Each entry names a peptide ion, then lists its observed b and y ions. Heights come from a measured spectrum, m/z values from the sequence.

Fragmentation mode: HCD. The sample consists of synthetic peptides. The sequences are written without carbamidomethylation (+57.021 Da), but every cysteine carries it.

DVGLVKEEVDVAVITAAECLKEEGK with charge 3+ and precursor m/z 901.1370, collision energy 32
147.113 (int. 7) [y1]
204.134 (int. 31) [y2]
215.103 (int. 28) [b2]
272.124 (int. 44) [b3]
333.177 (int. 13) [y3]
385.208 (int. 49) [b4]
432.218 (int. 4) [y7(2+)]
435.732 (int. 1) [b8(2+)]
462.219 (int. 21) [y4]
484.277 (int. 23) [b5]
485.266 (int. 8) [b9(2+)]
496.740 (int. 4) [y8(2+)]
532.258 (int. 12) [y9(2+)]
542.780 (int. 48) [b10(2+)]
567.777 (int. 16) [y10(2+)]
590.314 (int. 27) [y5]
592.314 (int. 76) [b11(2+)]
612.372 (int. 4) [b6]
618.300 (int. 38) [y11(2+)]
627.832 (int. 86) [b12(2+)]
674.842 (int. 26) [y12(2+)]
677.367 (int. 28) [b13(2+)]
703.398 (int. 14) [y6]
724.377 (int. 11) [y13(2+)]
733.909 (int. 5) [b14(2+)]
741.414 (int. 10) [b7]
759.895 (int. 7) [y14(2+)]
784.432 (int. 12) [b15(2+)]
809.429 (int. 3) [y15(2+)]
855.470 (int. 2) [b17(2+)]
863.429 (int. 33) [y7]
866.943 (int. 2) [y16(2+)]
870.457 (int. 42) [b8]
916.477 (int. 2) [y17(2+)]
969.525 (int. 25) [b9]
980.998 (int. 3) [y18(2+)]
992.472 (int. 37) [y8]
1045.520 (int. 14) [y19(2+)]
1056.548 (int. 2) [b20(2+)]
1063.509 (int. 67) [y9]
1084.552 (int. 91) [b10]
1109.567 (int. 19) [y20(2+)]
1134.546 (int. 58) [y10]
1159.101 (int. 8) [y21(2+)]
1183.620 (int. 25) [b11]
1185.117 (int. 2) [b22(2+)]
1235.594 (int. 100) [y11]
1244.154 (int. 2) [y23(2+)]
1249.638 (int. 3) [b23(2+)]
1254.658 (int. 62) [b12]
1348.678 (int. 49) [y12]
1353.726 (int. 29) [b13]
1447.746 (int. 14) [y13]
1466.810 (int. 4) [b14]
1518.783 (int. 9) [y14]
1617.852 (int. 2) [y15]

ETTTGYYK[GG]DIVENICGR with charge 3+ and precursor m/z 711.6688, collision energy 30
175.119 (int. 4) [y1]
231.098 (int. 9) [b2]
232.140 (int. 11) [y2]
253.131 (int. 3) [y4(2+)]
332.145 (int. 1) [b3]
392.171 (int. 37) [y3]
424.208 (int. 3) [y7(2+)]
505.255 (int. 21) [y4]
587.257 (int. 2) [b9(2+)]
619.298 (int. 54) [y5]
659.333 (int. 10) [y10(2+)]
740.864 (int. 16) [y11(2+)]
748.341 (int. 100) [y6]
816.341 (int. 1) [b7]
822.396 (int. 4) [y12(2+)]
847.409 (int. 70) [y7]
850.907 (int. 7) [y13(2+)]
901.431 (int. 8) [y14(2+)]
951.954 (int. 5) [y15(2+)]
960.493 (int. 15) [y8]
1058.479 (int. 4) [b8]
1075.520 (int. 28) [y9]
1173.506 (int. 5) [b9]
1286.590 (int. 3) [b10]
1317.658 (int. 5) [y10]

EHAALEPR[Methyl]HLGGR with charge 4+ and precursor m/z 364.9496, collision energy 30
175.119 (int. 7) [y1]
201.627 (int. 3) [y4(2+)]
232.140 (int. 3) [y2]
267.109 (int. 13) [b2]
269.496 (int. 25) [y7(3+)]
270.156 (int. 6) [y5(2+)]
289.162 (int. 47) [y3]
338.146 (int. 12) [b3]
355.214 (int. 4) [y6(2+)]
402.246 (int. 16) [y4]
403.741 (int. 100) [y7(2+)]
409.183 (int. 10) [b4]
468.262 (int. 10) [y8(2+)]
522.267 (int. 6) [b5]
524.804 (int. 21) [y9(2+)]
539.305 (int. 12) [y5]
560.323 (int. 15) [y10(2+)]
595.841 (int. 1) [y11(2+)]

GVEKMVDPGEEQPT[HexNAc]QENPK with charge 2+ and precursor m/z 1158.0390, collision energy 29
157.097 (int. 2) [b2]
244.166 (int. 13) [y2]
286.140 (int. 2) [b3]
358.208 (int. 6) [y3]
414.235 (int. 8) [b4]
487.251 (int. 1) [y4]
545.275 (int. 24) [b5]
615.310 (int. 2) [y5]
644.344 (int. 29) [b6]
759.371 (int. 100) [b7]
913.445 (int. 1) [b9]
914.917 (int. 2) [b15(2+)]
1016.490 (int. 8) [y7]
1042.487 (int. 2) [b10]
1079.994 (int. 1) [y17(2+)]
1171.530 (int. 2) [b11]
1299.589 (int. 7) [b12]
1556.708 (int. 25) [y12]
1671.734 (int. 2) [y13]

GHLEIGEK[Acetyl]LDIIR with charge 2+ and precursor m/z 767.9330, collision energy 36
175.119 (int. 19) [y1]
195.088 (int. 100) [b2]
288.203 (int. 3) [y2]
308.172 (int. 40) [b3]
401.287 (int. 29) [y3]
437.214 (int. 26) [b4]
516.314 (int. 6) [y4]
550.298 (int. 8) [b5]
629.398 (int. 3) [y5]
799.504 (int. 12) [y6]
928.546 (int. 3) [y7]
985.568 (int. 51) [y8]
1098.652 (int. 38) [y9]
1227.694 (int. 40) [y10]
1340.778 (int. 36) [y11]

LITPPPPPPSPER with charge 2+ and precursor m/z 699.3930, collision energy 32
175.119 (int. 3) [y1]
227.175 (int. 16) [b2]
328.223 (int. 6) [b3]
341.680 (int. 15) [y6(2+)]
390.206 (int. 38) [y7(2+)]
438.732 (int. 87) [y8(2+)]
487.259 (int. 84) [y9(2+)]
535.785 (int. 100) [y10(2+)]
585.299 (int. 4) [y5]
586.309 (int. 5) [y11(2+)]
682.352 (int. 13) [y6]
779.405 (int. 20) [y7]
876.457 (int. 44) [y8]
973.510 (int. 39) [y9]
1070.563 (int. 22) [y10]
1171.611 (int. 5) [y11]

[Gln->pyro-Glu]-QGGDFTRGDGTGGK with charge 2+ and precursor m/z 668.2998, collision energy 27
147.113 (int. 17) [y1]
204.134 (int. 20) [y2]
261.156 (int. 31) [y3]
341.109 (int. 11) [b4]
362.203 (int. 7) [y4]
419.225 (int. 59) [y5]
488.178 (int. 5) [b5]
498.249 (int. 100) [y10(2+)]
589.225 (int. 5) [b6]
591.273 (int. 12) [y7]
745.326 (int. 7) [b7]
747.374 (int. 4) [y8]
848.422 (int. 7) [y9]
917.375 (int. 65) [b9]
974.396 (int. 6) [b10]
1075.444 (int. 21) [b11]
1132.465 (int. 20) [b12]
1189.487 (int. 28) [b13]

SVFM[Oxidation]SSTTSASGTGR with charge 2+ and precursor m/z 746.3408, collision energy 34
175.119 (int. 11) [y1]
187.108 (int. 26) [b2]
232.140 (int. 6) [y2]
333.188 (int. 2) [y3]
334.176 (int. 23) [b3]
390.210 (int. 12) [y4]
477.242 (int. 19) [y5]
481.212 (int. 5) [b4]
548.279 (int. 20) [y6]
635.311 (int. 37) [y7]
653.291 (int. 1) [y13(2+)]
736.358 (int. 42) [y8]
837.406 (int. 43) [y9]
924.438 (int. 49) [y10]
1011.470 (int. 100) [y11]
1158.505 (int. 9) [y12]
1159.494 (int. 2) [b12]
1305.574 (int. 4) [y13]

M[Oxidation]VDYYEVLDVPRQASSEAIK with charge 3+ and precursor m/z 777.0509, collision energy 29
147.113 (int. 16) [y1]
247.111 (int. 35) [b2]
260.197 (int. 8) [y2]
331.234 (int. 6) [y3]
362.138 (int. 41) [b3]
525.201 (int. 11) [b4]
543.799 (int. 10) [y10(2+)]
547.309 (int. 1) [y5]
593.333 (int. 30) [y11(2+)]
634.341 (int. 1) [y6]
650.846 (int. 13) [y12(2+)]
688.265 (int. 1) [b5]
705.378 (int. 2) [y7]
707.388 (int. 28) [y13(2+)]
756.923 (int. 26) [y14(2+)]
817.307 (int. 4) [b6]
821.444 (int. 55) [y15(2+)]
902.976 (int. 65) [y16(2+)]
916.376 (int. 2) [b7]
984.507 (int. 41) [y17(2+)]
1042.021 (int. 100) [y18(2+)]
1086.590 (int. 11) [y10]
1091.555 (int. 12) [y19(2+)]
1185.659 (int. 9) [y11]
1300.686 (int. 5) [y12]
1413.770 (int. 4) [y13]
1512.838 (int. 2) [y14]

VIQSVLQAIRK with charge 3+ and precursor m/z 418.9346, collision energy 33
147.113 (int. 10) [y1]
213.160 (int. 24) [b2]
244.171 (int. 2) [y4(2+)]
303.214 (int. 20) [y2]
308.200 (int. 6) [y5(2+)]
341.218 (int. 11) [b3]
364.742 (int. 22) [y6(2+)]
414.277 (int. 7) [y7(2+)]
416.298 (int. 22) [y3]
428.250 (int. 9) [b4]
457.793 (int. 16) [y8(2+)]
487.335 (int. 93) [y4]
521.822 (int. 14) [y9(2+)]
527.319 (int. 1) [b5]
578.364 (int. 6) [y10(2+)]
615.394 (int. 100) [y5]
728.478 (int. 84) [y6]
768.461 (int. 2) [b7]
827.546 (int. 33) [y7]
914.578 (int. 46) [y8]
1042.637 (int. 3) [y9]

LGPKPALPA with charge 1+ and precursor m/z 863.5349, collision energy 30
187.108 (int. 10) [y2]
268.166 (int. 4) [b3]
300.192 (int. 3) [y3]
396.261 (int. 11) [b4]
468.282 (int. 13) [y5]
493.313 (int. 3) [b5]
564.350 (int. 28) [b6]
596.377 (int. 1) [y6]
677.434 (int. 100) [b7]
693.429 (int. 5) [y7]
750.451 (int. 2) [y8]
774.487 (int. 2) [b8]